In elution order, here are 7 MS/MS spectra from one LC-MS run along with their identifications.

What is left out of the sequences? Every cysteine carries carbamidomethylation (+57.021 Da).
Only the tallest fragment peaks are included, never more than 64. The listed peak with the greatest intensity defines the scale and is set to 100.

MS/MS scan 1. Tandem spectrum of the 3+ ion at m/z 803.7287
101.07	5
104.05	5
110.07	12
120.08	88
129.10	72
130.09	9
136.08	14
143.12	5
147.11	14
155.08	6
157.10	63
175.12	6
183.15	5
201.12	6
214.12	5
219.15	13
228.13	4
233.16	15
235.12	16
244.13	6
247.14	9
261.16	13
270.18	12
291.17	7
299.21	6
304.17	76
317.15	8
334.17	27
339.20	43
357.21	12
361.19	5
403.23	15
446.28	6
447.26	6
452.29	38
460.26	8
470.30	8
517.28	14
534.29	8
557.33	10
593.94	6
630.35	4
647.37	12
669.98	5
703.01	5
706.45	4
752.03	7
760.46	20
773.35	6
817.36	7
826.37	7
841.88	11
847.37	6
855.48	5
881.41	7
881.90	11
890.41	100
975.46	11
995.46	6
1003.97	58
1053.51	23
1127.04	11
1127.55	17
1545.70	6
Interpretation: [+43.0058]-IFVGGIPHNCGETELREYFK
Certainty: 0.99
Alternatives: none
Elemental formula: C108H161N29O32S
Backbone bonds with an ion: 10 of 19
Residues the ladder does not order: N9-E14, L15-F19
Fragment ions:
101.07	5	?
104.05	5	?
110.07	12	immonium H
120.08	88	immonium F
129.10	72	a1
130.09	9	y1-17
136.08	14	immonium Y
143.12	5	?
147.11	14	y1
155.08	6	?
157.10	63	b1
175.12	6	?
183.15	5	?
201.12	6	?
214.12	5	internal VGG
219.15	13	internal FV-28
228.13	4	internal GGI
233.16	15	?
235.12	16	internal PH
244.13	6	?
247.14	9	internal FV
261.16	13	?
270.18	12	?
291.17	7	?
299.21	6	?
304.17	76	b2
317.15	8	?
334.17	27	?
339.20	43	?
357.21	12	?
361.19	5	internal FVGG
403.23	15	b3
446.28	6	?
447.26	6	?
452.29	38	?
460.26	8	b4
470.30	8	?
517.28	14	b5
534.29	8	?
557.33	10	?
593.94	6	?
630.35	4	?
647.37	12	?
669.98	5	?
703.01	5	?
706.45	4	?
752.03	7	?
760.46	20	?
773.35	6	y12^2
817.36	7	?
826.37	7	?
841.88	11	y13^2
847.37	6	?
855.48	5	y6
881.41	7	y14-18^2
881.90	11	y14-17^2
890.41	100	y14^2
975.46	11	y16^2
995.46	6	y17-17^2
1003.97	58	y17^2
1053.51	23	y18^2
1127.04	11	y19^2
1127.55	17	y19^2 isotope
1545.70	6	y12

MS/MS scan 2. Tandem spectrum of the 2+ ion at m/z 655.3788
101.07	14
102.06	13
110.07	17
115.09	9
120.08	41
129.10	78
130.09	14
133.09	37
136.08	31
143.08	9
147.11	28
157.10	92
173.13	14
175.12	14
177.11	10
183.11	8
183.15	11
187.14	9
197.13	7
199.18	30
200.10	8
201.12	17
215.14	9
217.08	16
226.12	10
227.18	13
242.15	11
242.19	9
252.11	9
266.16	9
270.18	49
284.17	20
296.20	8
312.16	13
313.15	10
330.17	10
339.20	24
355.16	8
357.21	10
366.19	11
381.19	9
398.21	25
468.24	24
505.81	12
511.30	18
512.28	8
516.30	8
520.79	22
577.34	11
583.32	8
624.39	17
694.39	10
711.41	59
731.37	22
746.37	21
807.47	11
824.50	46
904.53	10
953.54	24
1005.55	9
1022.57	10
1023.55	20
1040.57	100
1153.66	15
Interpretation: [+43.0058]-LISELSLLNHK
Certainty: 0.99
Alternatives: none
Elemental formula: C58H100N16O18
Backbone bonds with an ion: 10 of 10
Residues the ladder does not order: none
Fragment ions:
101.07	14	?
102.06	13	immonium E
110.07	17	immonium H
115.09	9	?
120.08	41	?
129.10	78	a1
130.09	14	y1-17
133.09	37	?
136.08	31	?
143.08	9	?
147.11	28	y1
157.10	92	b1
173.13	14	internal IS-28
175.12	14	?
177.11	10	?
183.11	8	internal IS-18
183.15	11	?
187.14	9	?
197.13	7	?
199.18	30	internal LL-28
200.10	8	?
201.12	17	internal IS
215.14	9	?
217.08	16	internal SE
226.12	10	?
227.18	13	internal LL
242.15	11	?
242.19	9	a2
252.11	9	internal NH
266.16	9	y2-18
270.18	49	b2
284.17	20	y2
296.20	8	?
312.16	13	internal ISE-18
313.15	10	?
330.17	10	internal ISE
339.20	24	b3-18
355.16	8	?
357.21	10	b3
366.19	11	?
381.19	9	y3-17
398.21	25	y3
468.24	24	b4-18
505.81	12	?
511.30	18	y4
512.28	8	?
516.30	8	?
520.79	22	y9^2
577.34	11	y10^2
583.32	8	?
624.39	17	y5
694.39	10	y6-17
711.41	59	y6
731.37	22	?
746.37	21	?
807.47	11	y7-17
824.50	46	y7
904.53	10	?
953.54	24	y8
1005.55	9	?
1022.57	10	y9-18
1023.55	20	y9-17
1040.57	100	y9
1153.66	15	y10

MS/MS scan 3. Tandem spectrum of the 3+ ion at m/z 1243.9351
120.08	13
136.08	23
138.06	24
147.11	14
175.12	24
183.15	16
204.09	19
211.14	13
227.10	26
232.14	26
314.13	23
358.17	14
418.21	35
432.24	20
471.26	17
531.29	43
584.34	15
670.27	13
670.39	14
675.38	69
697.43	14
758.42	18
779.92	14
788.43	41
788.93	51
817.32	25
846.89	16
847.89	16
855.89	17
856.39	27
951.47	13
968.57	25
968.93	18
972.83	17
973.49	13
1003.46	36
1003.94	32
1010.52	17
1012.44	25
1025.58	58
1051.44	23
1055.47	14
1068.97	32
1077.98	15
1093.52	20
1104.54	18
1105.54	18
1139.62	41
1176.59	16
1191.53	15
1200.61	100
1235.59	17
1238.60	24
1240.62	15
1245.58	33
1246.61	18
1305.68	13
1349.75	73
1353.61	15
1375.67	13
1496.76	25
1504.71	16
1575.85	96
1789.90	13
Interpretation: [+43.0058]-MTEQHFPHPIQSFSPESMPEPLNGPINILGEGR
Certainty: 0.99
Alternatives: none
Elemental formula: C164H249N45O51S2
Backbone bonds with an ion: 16 of 32
Residues the ladder does not order: M1-H5, P7-H8, P9-S14, P15-E16, P19-E20, P21-L22, P25-I26, N27-I28, G30-E31
Fragment ions:
120.08	13	immonium F
136.08	23	?
138.06	24	?
147.11	14	?
175.12	24	y1
183.15	16	internal PI-28
204.09	19	?
211.14	13	internal PI
227.10	26	internal PE
232.14	26	y2
314.13	23	internal SPE
358.17	14	?
418.21	35	y4
432.24	20	?
471.26	17	?
531.29	43	y5
584.34	15	?
670.27	13	b5
670.39	14	?
675.38	69	y13^2
697.43	14	?
758.42	18	y7
779.92	14	y15-17^2
788.43	41	y15^2
788.93	51	y15^2 isotope
817.32	25	b6
846.89	16	b14-18^2
847.89	16	?
855.89	17	b14^2
856.39	27	b14^2 isotope
951.47	13	?
968.57	25	y9
968.93	18	b16^2
972.83	17	?
973.49	13	?
1003.46	36	b17-18^2
1003.94	32	b17-17^2
1010.52	17	y19^2
1012.44	25	b17^2
1025.58	58	y10
1051.44	23	b8
1055.47	14	?
1068.97	32	b18-18^2
1077.98	15	b18^2
1093.52	20	?
1104.54	18	?
1105.54	18	?
1139.62	41	y11
1176.59	16	?
1191.53	15	?
1200.61	100	?
1235.59	17	?
1238.60	24	?
1240.62	15	?
1245.58	33	?
1246.61	18	?
1305.68	13	?
1349.75	73	y13
1353.61	15	?
1375.67	13	?
1496.76	25	?
1504.71	16	?
1575.85	96	y15
1789.90	13	?

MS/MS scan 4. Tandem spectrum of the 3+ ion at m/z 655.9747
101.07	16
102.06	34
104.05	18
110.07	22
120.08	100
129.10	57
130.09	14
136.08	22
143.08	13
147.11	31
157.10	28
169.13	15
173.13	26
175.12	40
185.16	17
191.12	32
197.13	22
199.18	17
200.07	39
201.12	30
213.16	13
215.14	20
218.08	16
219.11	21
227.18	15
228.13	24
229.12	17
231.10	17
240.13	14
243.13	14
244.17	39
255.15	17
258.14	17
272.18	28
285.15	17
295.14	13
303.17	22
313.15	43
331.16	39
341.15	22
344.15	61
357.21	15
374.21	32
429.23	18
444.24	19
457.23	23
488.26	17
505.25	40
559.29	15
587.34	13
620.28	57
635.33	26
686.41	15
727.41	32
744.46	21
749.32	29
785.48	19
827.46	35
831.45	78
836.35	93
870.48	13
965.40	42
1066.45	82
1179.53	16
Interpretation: [+43.0058]-SSLLDDLLTESEDMAQR
Certainty: 0.99
Alternatives: none
Elemental formula: C79H132N22O34S
Backbone bonds with an ion: 13 of 16
Residues the ladder does not order: S1-S2, D5-L7
Fragment ions:
101.07	16	immonium Q
102.06	34	immonium E
104.05	18	immonium M
110.07	22	?
120.08	100	?
129.10	57	?
130.09	14	?
136.08	22	?
143.08	13	?
147.11	31	?
157.10	28	?
169.13	15	?
173.13	26	?
175.12	40	y1
185.16	17	?
191.12	32	?
197.13	22	?
199.18	17	?
200.07	39	b2-18
201.12	30	?
213.16	13	?
215.14	20	?
218.08	16	b2
219.11	21	?
227.18	15	?
228.13	24	?
229.12	17	?
231.10	17	?
240.13	14	?
243.13	14	?
244.17	39	?
255.15	17	?
258.14	17	?
272.18	28	?
285.15	17	?
295.14	13	?
303.17	22	y2
313.15	43	b3-18
331.16	39	b3
341.15	22	?
344.15	61	internal LDD
357.21	15	?
374.21	32	y3
429.23	18	internal SLLD
444.24	19	b4
457.23	23	internal LLDD
488.26	17	?
505.25	40	y4
559.29	15	?
587.34	13	?
620.28	57	y5
635.33	26	?
686.41	15	?
727.41	32	?
744.46	21	?
749.32	29	y6
785.48	19	?
827.46	35	?
831.45	78	?
836.35	93	y7
870.48	13	?
965.40	42	y8
1066.45	82	y9
1179.53	16	y10

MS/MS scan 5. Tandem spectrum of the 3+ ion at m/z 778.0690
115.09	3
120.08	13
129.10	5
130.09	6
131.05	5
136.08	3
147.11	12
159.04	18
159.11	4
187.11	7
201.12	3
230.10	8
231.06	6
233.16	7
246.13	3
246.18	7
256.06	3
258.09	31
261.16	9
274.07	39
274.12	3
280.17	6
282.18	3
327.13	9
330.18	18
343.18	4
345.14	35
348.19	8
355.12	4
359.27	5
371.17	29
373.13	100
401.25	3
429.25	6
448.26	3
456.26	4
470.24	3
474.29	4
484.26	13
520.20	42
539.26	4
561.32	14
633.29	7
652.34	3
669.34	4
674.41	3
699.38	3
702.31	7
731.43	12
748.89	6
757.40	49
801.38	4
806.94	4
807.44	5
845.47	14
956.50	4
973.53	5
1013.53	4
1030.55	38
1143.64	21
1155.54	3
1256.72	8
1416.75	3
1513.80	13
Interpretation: [+43.0058]-DDVFLSVPCILGQNGISDLVK
Certainty: 0.99
Alternatives: none
Elemental formula: C102H166N26O34S
Backbone bonds with an ion: 20 of 20
Residues the ladder does not order: none
Fragment ions:
115.09	3	?
120.08	13	immonium F
129.10	5	y1-18
130.09	6	y1-17
131.05	5	a1
136.08	3	?
147.11	12	y1
159.04	18	b1
159.11	4	internal SV-28
187.11	7	internal SV
201.12	3	internal LS
230.10	8	internal PC-28
231.06	6	?
233.16	7	internal FL-28
246.13	3	internal CI-28
246.18	7	y2
256.06	3	b2-18
258.09	31	internal PC
261.16	9	internal FL
274.07	39	b2
274.12	3	internal CI
280.17	6	?
282.18	3	?
327.13	9	?
330.18	18	internal FLS-18
343.18	4	?
345.14	35	a3
348.19	8	internal FLS
355.12	4	b3-18
359.27	5	y3
371.17	29	internal PCI
373.13	100	b3
401.25	3	?
429.25	6	?
448.26	3	?
456.26	4	?
470.24	3	internal VPCI
474.29	4	y4
484.26	13	internal PCIL
520.20	42	b4
539.26	4	?
561.32	14	y5
633.29	7	b5
652.34	3	?
669.34	4	internal PCILGQ
674.41	3	y6
699.38	3	?
702.31	7	b6-18
731.43	12	y7
748.89	6	y14-17^2
757.40	49	y14^2
801.38	4	b7-18
806.94	4	y15^2
807.44	5	y15^2 isotope
845.47	14	y8
956.50	4	y9-17
973.53	5	y9
1013.53	4	y10-17
1030.55	38	y10
1143.64	21	y11
1155.54	3	?
1256.72	8	y12
1416.75	3	y13
1513.80	13	y14

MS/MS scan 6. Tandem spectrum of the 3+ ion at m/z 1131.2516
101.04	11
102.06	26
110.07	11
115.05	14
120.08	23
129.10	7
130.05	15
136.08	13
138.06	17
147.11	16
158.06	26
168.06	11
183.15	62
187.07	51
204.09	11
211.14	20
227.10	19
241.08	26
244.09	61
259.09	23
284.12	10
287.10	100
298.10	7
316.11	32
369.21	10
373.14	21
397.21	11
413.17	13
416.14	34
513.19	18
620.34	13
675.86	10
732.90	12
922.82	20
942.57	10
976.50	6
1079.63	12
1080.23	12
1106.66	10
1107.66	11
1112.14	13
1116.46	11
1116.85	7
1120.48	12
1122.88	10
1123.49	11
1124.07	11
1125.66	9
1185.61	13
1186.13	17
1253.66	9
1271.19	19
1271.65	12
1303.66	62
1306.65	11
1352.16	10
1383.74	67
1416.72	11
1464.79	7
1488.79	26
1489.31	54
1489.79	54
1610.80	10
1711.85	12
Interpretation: [+43.0058]-GGEEPLPEGLFWLLVTGHIPTEEQVSWLSK
Certainty: 0.90
Alternatives: none
Elemental formula: C157H235N37O47
Backbone bonds with an ion: 14 of 29
Residues the ladder does not order: P7-L10, F11-V15, G17-H18, P20-E22, E23-V25, S26-S29
Fragment ions:
101.04	11	b1
102.06	26	immonium E
110.07	11	immonium H
115.05	14	?
120.08	23	immonium F
129.10	7	y1-18
130.05	15	?
136.08	13	?
138.06	17	?
147.11	16	y1
158.06	26	b2
168.06	11	?
183.15	62	?
187.07	51	?
204.09	11	?
211.14	20	?
227.10	19	?
241.08	26	?
244.09	61	?
259.09	23	?
284.12	10	internal PEG
287.10	100	b3
298.10	7	internal GEE-18
316.11	32	internal GEE
369.21	10	?
373.14	21	?
397.21	11	?
413.17	13	internal GEEP
416.14	34	b4
513.19	18	b5
620.34	13	y5
675.86	10	?
732.90	12	?
922.82	20	?
942.57	10	?
976.50	6	y8
1079.63	12	?
1080.23	12	?
1106.66	10	?
1107.66	11	?
1112.14	13	?
1116.46	11	?
1116.85	7	?
1120.48	12	?
1122.88	10	?
1123.49	11	?
1124.07	11	?
1125.66	9	?
1185.61	13	y20^2
1186.13	17	?
1253.66	9	?
1271.19	19	?
1271.65	12	?
1303.66	62	y11
1306.65	11	?
1352.16	10	?
1383.74	67	y24^2
1416.72	11	y12
1464.79	7	?
1488.79	26	y26^2
1489.31	54	?
1489.79	54	?
1610.80	10	y14
1711.85	12	y15

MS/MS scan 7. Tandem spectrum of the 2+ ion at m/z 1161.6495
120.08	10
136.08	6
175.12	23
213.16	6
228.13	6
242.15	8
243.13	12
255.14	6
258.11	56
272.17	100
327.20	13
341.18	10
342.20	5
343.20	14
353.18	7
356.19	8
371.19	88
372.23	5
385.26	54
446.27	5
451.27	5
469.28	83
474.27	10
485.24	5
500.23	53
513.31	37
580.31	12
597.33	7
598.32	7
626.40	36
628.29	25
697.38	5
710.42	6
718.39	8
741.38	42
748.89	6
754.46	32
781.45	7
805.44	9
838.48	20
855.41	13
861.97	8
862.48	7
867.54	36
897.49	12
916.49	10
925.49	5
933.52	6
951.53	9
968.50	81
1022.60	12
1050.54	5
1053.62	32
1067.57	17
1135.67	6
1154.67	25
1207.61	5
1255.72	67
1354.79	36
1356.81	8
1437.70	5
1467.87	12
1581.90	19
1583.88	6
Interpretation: [+43.0058]-DVIEQLNLVTTWLQLQIPR
Certainty: 0.99
Alternatives: none
Elemental formula: C105H172N28O31
Backbone bonds with an ion: 17 of 18
Residues the ladder does not order: D1-V2
Fragment ions:
120.08	10	?
136.08	6	?
175.12	23	y1
213.16	6	internal VI
228.13	6	internal LN
242.15	8	internal QL
243.13	12	internal IE
255.14	6	y2-17
258.11	56	b2
272.17	100	y2
327.20	13	internal NLV
341.18	10	?
342.20	5	internal VIE
343.20	14	a3
353.18	7	b3-18
356.19	8	internal QLN
371.19	88	b3
372.23	5	?
385.26	54	y3
446.27	5	?
451.27	5	?
469.28	83	internal QLNL
474.27	10	?
485.24	5	internal EQLN
500.23	53	b4
513.31	37	y4
580.31	12	?
597.33	7	?
598.32	7	?
626.40	36	y5
628.29	25	b5
697.38	5	?
710.42	6	?
718.39	8	?
741.38	42	b6
748.89	6	?
754.46	32	y6
781.45	7	?
805.44	9	?
838.48	20	?
855.41	13	b7
861.97	8	?
862.48	7	?
867.54	36	y7
897.49	12	?
916.49	10	?
925.49	5	?
933.52	6	?
951.53	9	?
968.50	81	b8
1022.60	12	?
1050.54	5	b9-17
1053.62	32	y8
1067.57	17	b9
1135.67	6	?
1154.67	25	y9
1207.61	5	?
1255.72	67	y10
1354.79	36	y11
1356.81	8	?
1437.70	5	?
1467.87	12	y12
1581.90	19	y13
1583.88	6	?

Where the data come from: The sample comes from Homo sapiens. Conditions of this sample: material: cell line; strain: KURAMOCHI. Proteolytic enzyme: trypsin. The peptide ions were fragmented by HCD.